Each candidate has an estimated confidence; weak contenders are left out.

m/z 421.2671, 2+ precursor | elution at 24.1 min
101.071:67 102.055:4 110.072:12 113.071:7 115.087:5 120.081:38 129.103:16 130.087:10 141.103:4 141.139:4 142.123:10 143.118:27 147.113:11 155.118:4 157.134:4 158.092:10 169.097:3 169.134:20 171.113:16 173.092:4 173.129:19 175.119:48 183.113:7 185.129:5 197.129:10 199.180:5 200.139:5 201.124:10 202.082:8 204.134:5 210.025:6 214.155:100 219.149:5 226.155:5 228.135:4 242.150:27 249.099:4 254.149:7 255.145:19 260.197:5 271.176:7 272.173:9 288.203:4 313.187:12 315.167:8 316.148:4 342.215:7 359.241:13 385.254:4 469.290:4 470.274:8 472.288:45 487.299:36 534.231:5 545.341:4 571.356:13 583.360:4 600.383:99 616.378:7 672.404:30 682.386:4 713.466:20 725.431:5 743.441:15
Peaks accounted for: y1 (175.119), y2 (288.203), y3 (359.241), y4 (487.299), y5 (600.383), y6 (713.466), b2 (242.150), y1-NH3 (158.092), y2-NH3 (271.176), y3-NH3 (342.215), y4-H2O (469.290), y4-NH3 (470.274), y5-NH3 (583.360), a1 (101.071), a2 (214.155), AL-CO internal (157.134), AL internal (185.129), LQA internal (313.187)
Peptide call: [Carbamidomethyl]-ALLQALR
Estimated probability: 0.85
Other possibilities: something unlisted (prob. 0.15)
PTMs: carbamidomethylation on the N-terminus; Molecular formula: C37H68N12O10; Share of listed intensity explained: 50%; Bonds covered: 6 of 6; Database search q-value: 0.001; Residues whose order the peaks leave open: none

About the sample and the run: Species: Methylomonas sp. The study asks why a single-point mutation (L219M) in alanyl-tRNA synthetase raises lactate tolerance in the methanotroph Methylomonas sp. DH-1. Whole-cell proteomes of strains carrying wild-type AlaRS or AlaRS L219M were compared under normal growth and lactate stress. Conditions of this sample: strain: DH-1; material: cells; medium: nitrate mineral salts medium with 20% methane. The digesting enzyme was trypsin. Acquisition: HCD on Q Exactive Plus.